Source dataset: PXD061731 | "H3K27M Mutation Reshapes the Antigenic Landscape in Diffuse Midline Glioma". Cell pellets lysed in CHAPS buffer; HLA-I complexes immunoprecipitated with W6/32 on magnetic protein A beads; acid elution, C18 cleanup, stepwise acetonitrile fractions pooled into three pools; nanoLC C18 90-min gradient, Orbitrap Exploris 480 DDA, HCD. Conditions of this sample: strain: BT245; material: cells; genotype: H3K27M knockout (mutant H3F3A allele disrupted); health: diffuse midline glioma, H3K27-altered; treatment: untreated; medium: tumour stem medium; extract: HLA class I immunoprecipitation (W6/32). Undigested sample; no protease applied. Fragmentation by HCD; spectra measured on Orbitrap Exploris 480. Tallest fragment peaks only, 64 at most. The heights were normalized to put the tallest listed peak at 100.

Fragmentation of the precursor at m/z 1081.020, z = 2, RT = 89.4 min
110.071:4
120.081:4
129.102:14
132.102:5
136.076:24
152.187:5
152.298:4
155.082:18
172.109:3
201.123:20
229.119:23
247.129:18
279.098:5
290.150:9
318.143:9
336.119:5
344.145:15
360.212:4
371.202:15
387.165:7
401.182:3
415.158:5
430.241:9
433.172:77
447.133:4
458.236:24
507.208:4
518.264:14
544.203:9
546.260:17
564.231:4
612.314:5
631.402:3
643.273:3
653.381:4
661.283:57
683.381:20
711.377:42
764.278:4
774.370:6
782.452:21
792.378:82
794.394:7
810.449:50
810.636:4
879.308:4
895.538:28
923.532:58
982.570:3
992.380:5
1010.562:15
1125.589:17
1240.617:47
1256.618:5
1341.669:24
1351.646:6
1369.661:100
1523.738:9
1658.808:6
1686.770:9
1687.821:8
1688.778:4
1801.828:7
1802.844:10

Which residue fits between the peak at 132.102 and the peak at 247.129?
The gap is 115.027, which matches aspartate (D), residue mass 115.027.

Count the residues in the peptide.
Its length is 20 residues.

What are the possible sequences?
(+42.01)-ATRSPGVVISDDEPGYDLDL
Confidence: 99%

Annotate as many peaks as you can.
ion	m/z
y1	132.10
immonium Y	136.08
int. PG	155.08
int. IS	201.12
y2-H2O	229.12
y2	247.13
int. YD	279.10
int. PGY	318.14
int. GYD	336.12
int. DLD	344.15
y3	360.21
b3	371.20
a4	430.24
int. PGYD	433.17
int. SDDE	447.13
b4	458.24
int. YDLD	507.21
int. PGYDL	546.26
b6	612.31
int. PGYDLD	661.28
a7	683.38
b7	711.38
y7-H2O	774.37
a8	782.45
y7	792.38
b8	810.45
a9	895.54
b9	923.53
a10	982.57
b10	1010.56
b11	1125.59
b12	1240.62
a13	1341.67
b13-H2O	1351.65
b13	1369.66
b15	1523.74
b17	1801.83
b17 M+1	1802.84

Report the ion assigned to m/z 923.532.
For m/z 923.532, the assignment is b9: the first 9 residues (ATRSPGVVI), charge 1+.

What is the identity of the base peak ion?
The signal at m/z 1369.661 is annotated b13: the first 13 residues (ATRSPGVVISDDE), charge 1+.

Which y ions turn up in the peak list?
y1, y2, y3 and y7.